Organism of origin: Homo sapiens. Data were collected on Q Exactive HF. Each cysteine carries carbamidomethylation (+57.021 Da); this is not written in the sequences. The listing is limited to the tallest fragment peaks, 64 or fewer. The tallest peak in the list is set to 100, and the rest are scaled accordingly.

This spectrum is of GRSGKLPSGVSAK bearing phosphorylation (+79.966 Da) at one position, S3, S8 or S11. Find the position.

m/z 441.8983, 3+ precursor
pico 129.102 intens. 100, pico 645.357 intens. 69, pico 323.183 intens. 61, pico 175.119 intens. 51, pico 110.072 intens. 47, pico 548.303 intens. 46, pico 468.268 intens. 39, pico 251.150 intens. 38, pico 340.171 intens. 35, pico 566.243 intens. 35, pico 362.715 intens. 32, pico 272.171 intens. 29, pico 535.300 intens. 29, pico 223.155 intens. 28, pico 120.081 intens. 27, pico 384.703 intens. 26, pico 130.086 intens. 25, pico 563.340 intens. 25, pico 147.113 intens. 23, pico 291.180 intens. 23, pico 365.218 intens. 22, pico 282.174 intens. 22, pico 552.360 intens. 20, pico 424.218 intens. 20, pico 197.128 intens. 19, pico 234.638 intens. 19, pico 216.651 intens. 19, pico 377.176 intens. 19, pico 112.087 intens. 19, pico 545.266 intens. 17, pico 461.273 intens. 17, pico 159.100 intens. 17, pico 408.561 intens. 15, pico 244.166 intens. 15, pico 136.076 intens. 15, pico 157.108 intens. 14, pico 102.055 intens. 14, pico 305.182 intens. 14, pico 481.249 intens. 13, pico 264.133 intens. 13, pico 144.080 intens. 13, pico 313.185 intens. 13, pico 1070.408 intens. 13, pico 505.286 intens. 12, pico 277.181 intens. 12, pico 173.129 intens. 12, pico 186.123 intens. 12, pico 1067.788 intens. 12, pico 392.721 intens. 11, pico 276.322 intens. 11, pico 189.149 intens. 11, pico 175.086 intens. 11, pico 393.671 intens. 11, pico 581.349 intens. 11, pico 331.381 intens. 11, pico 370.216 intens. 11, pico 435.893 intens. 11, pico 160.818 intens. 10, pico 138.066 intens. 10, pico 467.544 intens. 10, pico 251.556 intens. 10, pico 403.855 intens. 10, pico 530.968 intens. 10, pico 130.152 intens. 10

Site: S3. Peptide: GRS(ph)GKLPSGVSAK. Agreement with y(7)++ at 323.183, y(6) at 548.303 and y(7) at 645.357 is found for S3 but not for S8. The assignment to S3 agrees with y(7)++ at 323.183, y(6) at 548.303 and y(7) at 645.357, while the assignment to S11 does not.

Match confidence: confident
Peak identities: 147.113 y(1), 305.182 y(3), 461.273 y(5), 548.303 y(6), 645.357 y(7), 323.183 y(7)++, 566.243 b(5), 340.171 b(6)++, 129.102 y(1)-H2O, 130.086 y(1)-NH3, 468.268 b(5)-H3PO4, 234.638 b(5)-H3PO4++, 581.349 b(6)-H3PO4, 291.180 b(6)-H3PO4++, 435.893 prec-H2O+++, 112.087 imm(R-NH3)